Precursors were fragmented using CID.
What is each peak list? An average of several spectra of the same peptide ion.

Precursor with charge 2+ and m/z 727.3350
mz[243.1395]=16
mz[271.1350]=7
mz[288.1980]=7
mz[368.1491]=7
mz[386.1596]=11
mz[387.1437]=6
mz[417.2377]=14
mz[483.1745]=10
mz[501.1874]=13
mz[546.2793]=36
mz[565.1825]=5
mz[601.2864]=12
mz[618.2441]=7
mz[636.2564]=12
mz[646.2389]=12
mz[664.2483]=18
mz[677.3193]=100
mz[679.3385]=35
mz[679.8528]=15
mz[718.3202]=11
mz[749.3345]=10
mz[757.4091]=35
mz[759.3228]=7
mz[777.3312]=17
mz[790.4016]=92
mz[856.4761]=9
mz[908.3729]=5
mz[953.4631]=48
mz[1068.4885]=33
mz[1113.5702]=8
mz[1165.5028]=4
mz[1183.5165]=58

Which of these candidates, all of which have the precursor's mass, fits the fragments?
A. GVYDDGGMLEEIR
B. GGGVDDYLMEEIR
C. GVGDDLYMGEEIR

Selected: B, GGGVDDYLMEEIR. Series b and y, matched ions: 6 for A, 14 for B and 4 for C.

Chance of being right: 0.99
Fragment matches:
677.3193: y5
790.4016: y6
1183.5165: y9
953.4631: y7
546.2793: y4
1068.4885: y8
664.2483: b7
777.3312: b8
243.1395: a4
417.2377: y3
501.1874: b6
646.2389: b7-18
636.2564: a7
718.3202: p-18(2+)
386.1596: b5
749.3345: a8
483.1745: b6-18
288.1980: y2
368.1491: b5-18
759.3228: b8-18
271.1350: b4
387.1437: internal GVDD
908.3729: b9
1165.5028: y9-18